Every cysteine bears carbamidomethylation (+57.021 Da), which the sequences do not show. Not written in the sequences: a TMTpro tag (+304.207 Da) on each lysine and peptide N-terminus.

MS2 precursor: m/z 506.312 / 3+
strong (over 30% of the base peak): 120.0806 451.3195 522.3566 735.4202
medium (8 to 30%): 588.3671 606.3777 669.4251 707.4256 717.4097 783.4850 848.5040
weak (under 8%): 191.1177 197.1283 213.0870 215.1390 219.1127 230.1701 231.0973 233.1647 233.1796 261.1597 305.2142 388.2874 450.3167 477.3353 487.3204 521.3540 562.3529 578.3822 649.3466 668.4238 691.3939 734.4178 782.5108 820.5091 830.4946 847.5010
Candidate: SLTELFAK
Estimated probability: 99%
PTMs: only the fixed ones
Calculated mass: 1515.9158 Da
Matched intensity: 93%
Measured neutral mass: 1515.914 Da
Residues the ladder does not order: S1-T3
Labelled peaks:
- y1, 451.3195
- y2, 522.3566
- y3, 669.4251
- y4, 782.5108
- b3, 606.3777
- b4, 735.4202
- b5, 848.5040
- b2-18, 487.3204
- b3-18, 588.3671
- b4-18, 717.4097
- b5-18, 830.4946
- a2, 477.3353
- a3, 578.3822
- a4, 707.4256
- a5, 820.5091
- internal-FA-28, 191.1177
- internal-LT-18, 197.1283
- internal-TE-18, 213.0870
- internal-LT, 215.1390
- internal-FA, 219.1127
- internal-TE, 231.0973
- internal-LF-28, 233.1647
- internal-LF, 261.1597
- F immonium, 120.0806
- intact tag, 305.2142

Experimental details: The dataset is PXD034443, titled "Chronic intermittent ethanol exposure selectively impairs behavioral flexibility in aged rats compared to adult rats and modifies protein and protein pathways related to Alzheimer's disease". Material from Rattus norvegicus was analysed. Recorded for this sample: material: hippocampus; time: young adult (8 weeks old at start); tmt mix: ethanol gavage and water gavage rats; fraction: 18. The protein sample was treated with trypsin for digestion. MS/MS acquired on Q Exactive HF.